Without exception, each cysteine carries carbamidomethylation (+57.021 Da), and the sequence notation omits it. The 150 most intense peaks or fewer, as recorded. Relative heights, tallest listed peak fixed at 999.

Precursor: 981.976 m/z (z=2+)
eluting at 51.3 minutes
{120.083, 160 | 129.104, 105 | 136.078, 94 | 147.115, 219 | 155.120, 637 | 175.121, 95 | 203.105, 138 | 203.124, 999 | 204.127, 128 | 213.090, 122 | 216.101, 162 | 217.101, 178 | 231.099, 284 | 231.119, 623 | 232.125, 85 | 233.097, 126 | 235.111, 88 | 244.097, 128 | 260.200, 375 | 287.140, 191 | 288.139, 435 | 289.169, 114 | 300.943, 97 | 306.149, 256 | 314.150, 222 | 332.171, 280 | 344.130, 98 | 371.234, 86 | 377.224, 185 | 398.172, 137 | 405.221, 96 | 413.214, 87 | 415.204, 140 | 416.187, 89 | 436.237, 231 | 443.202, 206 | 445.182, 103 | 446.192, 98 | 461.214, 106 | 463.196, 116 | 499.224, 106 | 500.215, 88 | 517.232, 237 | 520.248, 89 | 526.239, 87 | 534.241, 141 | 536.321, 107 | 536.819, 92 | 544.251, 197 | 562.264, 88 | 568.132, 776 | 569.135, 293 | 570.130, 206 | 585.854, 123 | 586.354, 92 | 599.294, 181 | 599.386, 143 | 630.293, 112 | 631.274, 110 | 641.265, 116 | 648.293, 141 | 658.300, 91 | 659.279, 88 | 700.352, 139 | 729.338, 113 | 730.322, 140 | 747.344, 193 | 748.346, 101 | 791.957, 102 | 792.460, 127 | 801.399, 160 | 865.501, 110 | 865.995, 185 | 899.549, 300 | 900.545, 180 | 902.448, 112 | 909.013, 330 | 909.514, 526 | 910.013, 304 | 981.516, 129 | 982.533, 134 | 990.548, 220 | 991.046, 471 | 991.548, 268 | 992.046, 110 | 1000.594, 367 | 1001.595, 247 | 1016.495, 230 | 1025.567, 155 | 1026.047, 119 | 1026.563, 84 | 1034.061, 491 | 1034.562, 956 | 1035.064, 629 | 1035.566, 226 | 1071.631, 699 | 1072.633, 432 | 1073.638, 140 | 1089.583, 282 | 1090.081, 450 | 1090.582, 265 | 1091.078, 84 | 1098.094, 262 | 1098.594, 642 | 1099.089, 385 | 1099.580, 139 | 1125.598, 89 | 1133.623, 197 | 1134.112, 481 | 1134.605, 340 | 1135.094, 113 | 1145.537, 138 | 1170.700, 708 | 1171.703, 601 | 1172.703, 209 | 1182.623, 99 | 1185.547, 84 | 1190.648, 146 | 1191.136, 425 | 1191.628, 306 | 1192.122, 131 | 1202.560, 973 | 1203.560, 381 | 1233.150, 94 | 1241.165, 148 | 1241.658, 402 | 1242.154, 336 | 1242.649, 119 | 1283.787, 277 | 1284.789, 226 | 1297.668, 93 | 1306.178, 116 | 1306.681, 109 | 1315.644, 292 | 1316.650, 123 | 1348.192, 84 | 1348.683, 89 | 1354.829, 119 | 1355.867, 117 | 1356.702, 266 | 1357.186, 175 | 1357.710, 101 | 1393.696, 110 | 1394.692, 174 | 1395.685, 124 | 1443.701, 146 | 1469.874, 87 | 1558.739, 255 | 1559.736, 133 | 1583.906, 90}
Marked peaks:
175.121	y1+
289.169	y2+
436.237	y3+
599.294	y4+
700.352	y5+
801.399	y6+
902.448	y7+
1016.495	y8+
1145.537	y9+
1202.560	y10+
1315.644	y11+
1443.701	y12+
1558.739	y13+
235.111	b2+
306.149	b3+
405.221	b4+
520.248	b5+
1185.547	y10-NH3+
217.101	b2-H2O+
288.139	b3-H2O+
630.293	b6-H2O+
631.274	b6-NH3+
377.224	a4+
120.083	imm. F
136.078	imm. Y
1203.560	y10+ iso1
1316.650	y11+ iso1
1559.736	y13+ iso1
Matches:
#1 FSAVDQLGENTTTYFNR [99%]
Mods: none
Formula: C86H127N23O30
Calculated monoisotopic mass: 1961.9119 Da
Matched intensity: 17%
Bond coverage: 15 of 16
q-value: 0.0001
Neutral mass: 1961.937 Da
Order not fixed by the main ion series: F1-S2

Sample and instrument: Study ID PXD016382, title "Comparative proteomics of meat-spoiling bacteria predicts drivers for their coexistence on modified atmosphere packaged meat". The proteins had been digested by trypsin. Instrument used: Q Exactive HF-X. Fragmentation used: HCD.